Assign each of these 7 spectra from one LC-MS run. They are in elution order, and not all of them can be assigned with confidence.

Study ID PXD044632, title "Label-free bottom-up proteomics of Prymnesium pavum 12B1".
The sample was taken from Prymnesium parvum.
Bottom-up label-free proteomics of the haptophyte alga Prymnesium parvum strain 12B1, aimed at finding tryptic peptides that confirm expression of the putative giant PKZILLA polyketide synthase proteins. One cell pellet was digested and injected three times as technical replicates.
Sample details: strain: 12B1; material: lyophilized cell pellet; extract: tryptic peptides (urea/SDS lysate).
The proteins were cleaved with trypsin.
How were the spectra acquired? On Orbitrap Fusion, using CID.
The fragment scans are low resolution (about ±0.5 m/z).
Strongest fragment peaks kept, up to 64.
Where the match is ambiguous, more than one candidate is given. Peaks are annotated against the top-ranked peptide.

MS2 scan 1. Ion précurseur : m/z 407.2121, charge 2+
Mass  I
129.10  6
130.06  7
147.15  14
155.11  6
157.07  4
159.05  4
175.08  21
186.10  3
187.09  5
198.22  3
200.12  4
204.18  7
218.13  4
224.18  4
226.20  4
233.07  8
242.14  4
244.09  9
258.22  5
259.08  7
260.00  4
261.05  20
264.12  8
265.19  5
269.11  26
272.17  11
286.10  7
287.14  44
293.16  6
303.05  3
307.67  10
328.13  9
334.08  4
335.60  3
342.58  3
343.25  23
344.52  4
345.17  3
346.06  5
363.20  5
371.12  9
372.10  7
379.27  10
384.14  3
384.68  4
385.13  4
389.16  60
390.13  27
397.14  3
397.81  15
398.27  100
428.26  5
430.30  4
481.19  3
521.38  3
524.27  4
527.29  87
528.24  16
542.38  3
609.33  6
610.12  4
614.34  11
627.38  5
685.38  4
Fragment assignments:
- 175.08: y(1) +R
- 272.17: y(2) +P
- 430.30: y(4) +GT
- 527.29: y(5) +P
- 264.12: y(5)++
- 614.34: y(6) +S
- 307.67: y(6)++
- 685.38: y(7) +A
- 343.25: y(7)++
- 129.10: b(2) +AG
- 200.12: b(3) +A
- 287.14: b(4) +S
- 384.14: b(5) +P
- 542.38: b(7) +GT
- 157.07: y(1)-H2O
- 269.11: b(4)-H2O
- 524.27: b(7)-H2O
- 398.27: precursor-H2O++
- 528.24: y(5) 13C
Proposed peptides:
1. AGASPGTPR: very high, 99%
Matched intensity: 53%
Protein: Ion transport domain-containing protein (AB1Y20_016059, A0AB34JZJ7)
Species: Prymnesium parvum
Residues whose order the peaks leave open: A1-G2, G6-T7

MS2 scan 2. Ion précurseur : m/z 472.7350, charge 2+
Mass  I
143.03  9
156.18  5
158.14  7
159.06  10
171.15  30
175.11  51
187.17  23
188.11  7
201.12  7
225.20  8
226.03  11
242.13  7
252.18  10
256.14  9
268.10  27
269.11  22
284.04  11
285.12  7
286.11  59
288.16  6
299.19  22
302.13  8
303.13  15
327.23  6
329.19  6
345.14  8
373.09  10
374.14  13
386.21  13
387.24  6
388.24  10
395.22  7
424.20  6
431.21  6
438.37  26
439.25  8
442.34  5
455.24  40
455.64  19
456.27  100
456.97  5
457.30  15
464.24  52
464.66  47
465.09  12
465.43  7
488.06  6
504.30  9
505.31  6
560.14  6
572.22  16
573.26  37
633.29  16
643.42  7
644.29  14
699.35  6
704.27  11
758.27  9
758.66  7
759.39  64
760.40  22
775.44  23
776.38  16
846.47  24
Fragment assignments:
- 386.21: y(4)
- 572.22: y(6) +DA
- 643.42: y(7) +A
- 758.27: y(8) +D
- 187.17: b(2) +VS
- 302.13: b(3) +D
- 373.09: b(4) +A
- 488.06: b(5) +D
- 201.12: y(2)-NH3
- 284.04: b(3)-H2O
- 159.06: a(2)
- 345.14: a(4)
- 699.35: a(8)
- 464.66: precursor-NH3++
Proposed peptides:
1. VSDADAPAAK: high, 90%
Matched intensity: 16%
Protein: NAD-dependent epimerase/dehydratase domain-containing protein (AB1Y20_002882, A0AB34J9V3)
Species: Prymnesium parvum
Residues whose order the peaks leave open: V1-S2, P7-K10

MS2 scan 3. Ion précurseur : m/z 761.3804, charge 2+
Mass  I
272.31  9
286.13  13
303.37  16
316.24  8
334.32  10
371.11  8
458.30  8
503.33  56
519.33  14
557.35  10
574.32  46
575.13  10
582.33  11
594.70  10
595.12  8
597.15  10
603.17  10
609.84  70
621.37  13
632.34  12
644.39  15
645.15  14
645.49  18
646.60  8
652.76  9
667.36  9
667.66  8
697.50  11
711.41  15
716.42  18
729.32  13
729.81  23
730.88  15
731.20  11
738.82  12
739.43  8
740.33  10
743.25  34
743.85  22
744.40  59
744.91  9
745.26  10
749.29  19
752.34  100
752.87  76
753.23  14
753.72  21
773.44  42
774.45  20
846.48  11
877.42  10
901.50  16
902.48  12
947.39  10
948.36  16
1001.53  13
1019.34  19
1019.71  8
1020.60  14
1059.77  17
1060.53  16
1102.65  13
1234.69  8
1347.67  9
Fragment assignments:
- 503.33: y(5)
- 574.32: y(6) +A
- 645.49: y(7) +A
- 716.42: y(8) +A
- 773.44: y(9) +G
- 901.50: y(10) +Q
- 595.12: y(13)++ +EGT
- 644.39: y(14)++ +V
- 334.32: b(3) +AYV
- 621.37: b(6) +EGT
- 749.29: b(7) +Q
- 877.42: b(9) +GA
- 948.36: b(10) +A
- 1019.34: b(11) +A
- 1234.69: b(14) +GSA
- 1347.67: b(15) +L
- 557.35: y(6)-NH3
- 316.24: b(3)-H2O
- 1001.53: b(11)-H2O
- 752.34: precursor-H2O++
- 575.13: y(6) 13C
- 646.60: y(7) 13C
- 774.45: y(9) 13C
- 902.48: y(10) 13C
Proposed peptides:
1. AYVEGTQGAAAGSALR: very high, 99%
Matched intensity: 42%
Protein: PDZ domain-containing protein (AB1Y20_001682, A0AB34KCQ5)
Species: Prymnesium parvum
Residues whose order the peaks leave open: A1-Y2, E4-T6, G12-A14

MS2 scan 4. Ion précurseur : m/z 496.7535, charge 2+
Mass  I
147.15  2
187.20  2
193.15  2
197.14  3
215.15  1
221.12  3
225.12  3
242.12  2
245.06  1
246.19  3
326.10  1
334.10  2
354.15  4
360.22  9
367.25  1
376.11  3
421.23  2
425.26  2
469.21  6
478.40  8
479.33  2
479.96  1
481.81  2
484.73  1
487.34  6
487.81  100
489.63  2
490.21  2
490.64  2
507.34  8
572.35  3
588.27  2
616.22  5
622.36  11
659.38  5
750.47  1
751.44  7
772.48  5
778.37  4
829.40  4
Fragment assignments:
- 147.15: y(1) +K
- 246.19: y(2) +V
- 360.22: y(3) +N
- 507.34: y(4) +F
- 622.36: y(5) +D
- 751.44: y(6) +E
- 225.12: b(2)-NH3
- 354.15: b(3)-NH3
- 469.21: b(4)-NH3
- 616.22: b(5)-NH3
- 829.40: b(7)-NH3
- 487.81: precursor-H2O++
Proposed peptides:
1. QLEDFNVK: very high, 99%
Matched intensity: 69%
Protein: dolichyl-diphosphooligosaccharide--protein glycotransferase (AB1Y20_013171, A0AB34IKS8)
Species: Prymnesium parvum
Residues whose order the peaks leave open: Q1-L2

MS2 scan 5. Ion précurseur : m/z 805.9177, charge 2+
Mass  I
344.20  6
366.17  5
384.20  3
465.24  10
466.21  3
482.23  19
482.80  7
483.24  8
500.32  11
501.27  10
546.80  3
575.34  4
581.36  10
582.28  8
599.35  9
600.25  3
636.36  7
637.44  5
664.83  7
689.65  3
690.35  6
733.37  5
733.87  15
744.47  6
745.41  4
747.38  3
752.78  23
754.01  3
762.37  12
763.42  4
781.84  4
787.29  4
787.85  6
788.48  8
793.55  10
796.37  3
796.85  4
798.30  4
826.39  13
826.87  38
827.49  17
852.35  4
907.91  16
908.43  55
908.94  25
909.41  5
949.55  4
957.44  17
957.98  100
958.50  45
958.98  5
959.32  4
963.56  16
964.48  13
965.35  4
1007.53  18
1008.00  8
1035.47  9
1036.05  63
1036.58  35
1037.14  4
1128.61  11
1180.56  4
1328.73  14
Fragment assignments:
- 1328.73: y(14)
- 581.36: b(7)
- 908.43: b(10) +EVV
Proposed peptides:
1. GPQPGSGEVVTTPSGLK: low, 40%

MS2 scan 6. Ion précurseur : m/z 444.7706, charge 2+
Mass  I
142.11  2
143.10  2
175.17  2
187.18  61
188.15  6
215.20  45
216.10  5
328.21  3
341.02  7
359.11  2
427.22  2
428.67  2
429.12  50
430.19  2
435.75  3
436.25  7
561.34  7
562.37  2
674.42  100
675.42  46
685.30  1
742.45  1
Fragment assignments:
- 561.34: y(5)
- 674.42: y(6) +I
- 215.20: b(2) +TI
- 328.21: b(3) +I
- 742.45: b(7)
- 187.18: a(2)
- 435.75: precursor-H2O++
- 562.37: y(5) 13C
- 675.42: y(6) 13C
Proposed peptides:
1. TIIDSVIK: high, 95%
Matched intensity: 75%
Protein: Pyruvate dehydrogenase E1 component subunit beta (AB1Y20_019886, A0AB34JWF9)
Species: Prymnesium parvum
Residues whose order the peaks leave open: T1-I2, D4-I7

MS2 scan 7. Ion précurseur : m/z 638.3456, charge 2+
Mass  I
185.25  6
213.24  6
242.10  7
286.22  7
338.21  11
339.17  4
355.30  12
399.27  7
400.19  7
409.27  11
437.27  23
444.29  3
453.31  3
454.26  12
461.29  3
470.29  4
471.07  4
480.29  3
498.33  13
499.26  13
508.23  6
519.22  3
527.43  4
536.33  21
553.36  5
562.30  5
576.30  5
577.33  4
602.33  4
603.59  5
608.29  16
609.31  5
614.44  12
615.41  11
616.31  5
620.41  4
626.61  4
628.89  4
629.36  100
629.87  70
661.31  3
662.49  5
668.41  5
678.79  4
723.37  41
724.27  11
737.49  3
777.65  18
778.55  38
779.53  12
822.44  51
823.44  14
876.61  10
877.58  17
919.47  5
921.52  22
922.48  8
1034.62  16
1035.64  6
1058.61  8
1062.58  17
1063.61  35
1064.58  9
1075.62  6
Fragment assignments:
- 608.29: y(6)
- 723.37: y(7) +D
- 822.44: y(8) +V
- 921.52: y(9) +V
- 461.29: y(9)++
- 1034.62: y(10) +L
- 242.10: b(2) +QL
- 355.30: b(3) +L
- 454.26: b(4) +V
- 553.36: b(5) +V
- 668.41: b(6) +D
- 338.21: b(3)-NH3
- 437.27: b(4)-NH3
- 536.33: b(5)-NH3
- 737.49: a(7)
- 629.36: precursor-H2O++
- 609.31: y(6) 13C
- 724.27: y(7) 13C
- 823.44: y(8) 13C
- 922.48: y(9) 13C
- 1035.64: y(10) 13C
Proposed peptides:
1. QLLVVDPYGSGK: high, 90%
Matched intensity: 48%
Protein: glucan endo-1,3-beta-D-glucosidase (AB1Y20_000769, A0AB34K8Y8)
Species: Prymnesium parvum
Residues whose order the peaks leave open: Q1-L2, P7-K12